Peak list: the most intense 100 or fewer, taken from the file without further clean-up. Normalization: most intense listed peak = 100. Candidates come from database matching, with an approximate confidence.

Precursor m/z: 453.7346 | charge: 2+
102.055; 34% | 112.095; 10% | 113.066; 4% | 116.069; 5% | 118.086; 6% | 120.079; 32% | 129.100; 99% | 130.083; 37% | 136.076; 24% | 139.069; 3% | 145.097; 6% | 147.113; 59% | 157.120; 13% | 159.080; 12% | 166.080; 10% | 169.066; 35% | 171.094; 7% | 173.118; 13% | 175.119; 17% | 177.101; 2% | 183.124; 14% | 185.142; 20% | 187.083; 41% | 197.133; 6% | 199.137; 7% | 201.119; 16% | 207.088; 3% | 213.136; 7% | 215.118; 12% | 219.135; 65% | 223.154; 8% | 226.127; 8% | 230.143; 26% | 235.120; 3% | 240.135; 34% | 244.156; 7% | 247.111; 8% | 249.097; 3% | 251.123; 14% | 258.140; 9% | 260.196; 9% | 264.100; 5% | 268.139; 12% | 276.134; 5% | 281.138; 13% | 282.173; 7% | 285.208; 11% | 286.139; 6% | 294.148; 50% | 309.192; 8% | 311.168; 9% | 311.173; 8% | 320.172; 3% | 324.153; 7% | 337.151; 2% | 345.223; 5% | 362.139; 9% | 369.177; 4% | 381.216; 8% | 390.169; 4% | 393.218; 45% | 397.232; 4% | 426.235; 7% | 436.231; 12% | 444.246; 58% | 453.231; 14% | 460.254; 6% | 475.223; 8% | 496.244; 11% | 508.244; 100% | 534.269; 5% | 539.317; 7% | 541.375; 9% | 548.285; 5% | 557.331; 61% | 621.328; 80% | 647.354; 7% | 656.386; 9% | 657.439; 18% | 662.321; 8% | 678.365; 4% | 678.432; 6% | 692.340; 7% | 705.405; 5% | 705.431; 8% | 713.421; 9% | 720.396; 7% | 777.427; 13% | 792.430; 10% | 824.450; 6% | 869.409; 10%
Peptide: EGVLDVM[Oxidation]K [secure, 99%]
Formula: C38H67N9O14S; Explained intensity: 38%; Cleavages seen: 7 of 7; Neutral mass: 905.455 Da
Peak annotations:
147.113,y1
294.148,y2
393.218,y3
508.244,y4
621.328,y5
311.168,y5 2+
720.396,y6
777.427,y7
286.139,b3
444.246,y4-CH4SO
557.331,y5-CH4SO
713.421,y7-CH4SO
381.216,b4-H2O
496.244,b5-H2O
102.055,a1
362.139,int DVM[Oxidation]
475.223,int LDVM[Oxidation]

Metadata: Digestion enzyme: trypsin.